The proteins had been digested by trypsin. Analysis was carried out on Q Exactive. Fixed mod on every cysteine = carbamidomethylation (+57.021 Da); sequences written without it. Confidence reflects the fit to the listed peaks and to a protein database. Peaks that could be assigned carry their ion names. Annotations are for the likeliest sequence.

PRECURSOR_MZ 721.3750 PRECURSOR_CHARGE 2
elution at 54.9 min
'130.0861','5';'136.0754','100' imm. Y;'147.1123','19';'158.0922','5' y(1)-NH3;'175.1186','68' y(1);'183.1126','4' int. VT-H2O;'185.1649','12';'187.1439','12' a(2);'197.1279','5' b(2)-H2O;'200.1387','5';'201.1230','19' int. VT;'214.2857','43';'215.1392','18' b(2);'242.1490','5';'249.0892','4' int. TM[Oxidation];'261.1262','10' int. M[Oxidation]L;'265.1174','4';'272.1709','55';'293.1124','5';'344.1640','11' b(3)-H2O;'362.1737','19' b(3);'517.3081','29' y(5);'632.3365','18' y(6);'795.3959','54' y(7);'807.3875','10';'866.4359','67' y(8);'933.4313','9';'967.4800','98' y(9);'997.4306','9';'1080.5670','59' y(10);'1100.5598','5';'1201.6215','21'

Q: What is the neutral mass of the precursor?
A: Take the m/z, subtract 1.00728, multiply what remains by 2, and you get 1440.735 Da.

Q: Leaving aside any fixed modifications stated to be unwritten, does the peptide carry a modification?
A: Yes, the peptide is modified: oxidation on M3.

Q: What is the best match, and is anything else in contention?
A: LTM[Oxidation]LTAYDAVTAR
Assignment confidence: almost certain

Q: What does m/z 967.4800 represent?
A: m/z: 967.4800 | Ion: y(9) | Description: the last 9 residues (TAYDAVTAR), charge 1+